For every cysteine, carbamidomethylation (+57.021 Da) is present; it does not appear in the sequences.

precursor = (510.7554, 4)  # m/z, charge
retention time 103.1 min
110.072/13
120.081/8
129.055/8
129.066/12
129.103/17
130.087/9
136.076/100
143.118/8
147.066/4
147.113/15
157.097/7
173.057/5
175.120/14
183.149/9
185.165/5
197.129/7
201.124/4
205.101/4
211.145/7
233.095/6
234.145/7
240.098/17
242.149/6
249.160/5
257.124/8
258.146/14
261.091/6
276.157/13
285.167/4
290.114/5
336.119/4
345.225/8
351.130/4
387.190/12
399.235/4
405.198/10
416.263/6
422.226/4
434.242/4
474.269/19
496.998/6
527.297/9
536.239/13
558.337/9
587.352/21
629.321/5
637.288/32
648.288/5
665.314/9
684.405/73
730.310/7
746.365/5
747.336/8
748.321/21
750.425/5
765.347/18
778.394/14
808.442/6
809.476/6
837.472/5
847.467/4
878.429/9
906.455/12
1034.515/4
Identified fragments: 110.072 is imm H, 129.103 is y1-H2O, 130.087 is y1-NH3, 147.113 is y1, 258.146 is y2-H2O, 276.157 is y2, 285.167 is b2, 387.190 is y3-H2O, 405.198 is y3, 422.226 is b3, 536.239 is y4, 629.321 is b10-H2O^2+, 637.288 is y5, 648.288 is b5-NH3, 665.314 is b5, 747.336 is y6-H2O, 748.321 is y6-NH3, 765.347 is y6, 778.394 is b6, 878.429 is y7, 906.455 is b7, 1034.515 is b8
Match: QRHENIQQQLQTMEEK, 0.99
PTMs: none; Chemical formula: C83H138N28O30S; Monoisotopic mass: 2038.9854 Da; Error: +3.5 ppm; Species: Homo sapiens; Observed mass: 2038.992 Da; Residues the ladder does not order: Q1-R2, E4-N5

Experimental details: The sample is from Homo sapiens. The sample: strain: HEK293T; material: cells; method: Q Exactive, data-dependent MS/MS. The peptides come from proteins digested with trypsin. Fragmentation method: HCD.